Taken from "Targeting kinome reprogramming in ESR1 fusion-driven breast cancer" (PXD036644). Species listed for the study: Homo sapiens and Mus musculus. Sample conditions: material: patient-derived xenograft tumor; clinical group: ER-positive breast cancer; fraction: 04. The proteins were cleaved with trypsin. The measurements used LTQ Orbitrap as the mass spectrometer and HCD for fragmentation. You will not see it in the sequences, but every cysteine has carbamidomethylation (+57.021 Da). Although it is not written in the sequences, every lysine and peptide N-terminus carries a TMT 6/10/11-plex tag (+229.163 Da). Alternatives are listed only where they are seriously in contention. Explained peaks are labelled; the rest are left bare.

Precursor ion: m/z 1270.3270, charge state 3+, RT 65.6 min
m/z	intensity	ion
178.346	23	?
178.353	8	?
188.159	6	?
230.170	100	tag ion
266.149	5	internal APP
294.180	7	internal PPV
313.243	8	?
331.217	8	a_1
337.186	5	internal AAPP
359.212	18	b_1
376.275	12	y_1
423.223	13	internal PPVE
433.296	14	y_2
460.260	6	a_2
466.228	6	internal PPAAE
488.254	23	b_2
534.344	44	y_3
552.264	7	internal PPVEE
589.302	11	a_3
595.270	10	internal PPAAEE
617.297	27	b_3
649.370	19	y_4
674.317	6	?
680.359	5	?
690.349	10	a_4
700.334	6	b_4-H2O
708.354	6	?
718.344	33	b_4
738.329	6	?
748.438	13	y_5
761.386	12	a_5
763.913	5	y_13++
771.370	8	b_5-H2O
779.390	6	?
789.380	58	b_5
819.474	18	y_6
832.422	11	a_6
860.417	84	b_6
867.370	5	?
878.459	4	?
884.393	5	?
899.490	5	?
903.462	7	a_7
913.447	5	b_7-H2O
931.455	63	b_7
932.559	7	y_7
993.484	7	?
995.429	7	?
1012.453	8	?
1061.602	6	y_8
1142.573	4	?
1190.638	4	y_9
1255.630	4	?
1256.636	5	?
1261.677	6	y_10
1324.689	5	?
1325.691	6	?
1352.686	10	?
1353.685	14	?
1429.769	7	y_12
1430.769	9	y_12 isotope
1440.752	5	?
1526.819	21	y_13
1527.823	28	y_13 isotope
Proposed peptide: EEETAAAPPVEEGEEQKPPAAEELAVDTGK
Certainty: 0.99
Calculated mass: 3807.9511 Da
Precursor error: +2.1 ppm
Share of listed intensity explained: 82%
Bonds covered: 19 of 29
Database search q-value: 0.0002
Source protein: Nuclear receptor corepressor 2 (NCOR2, Q9Y618)
Measured neutral mass: 3807.959 Da
Residues whose order the peaks leave open: P8-K17, P19-A20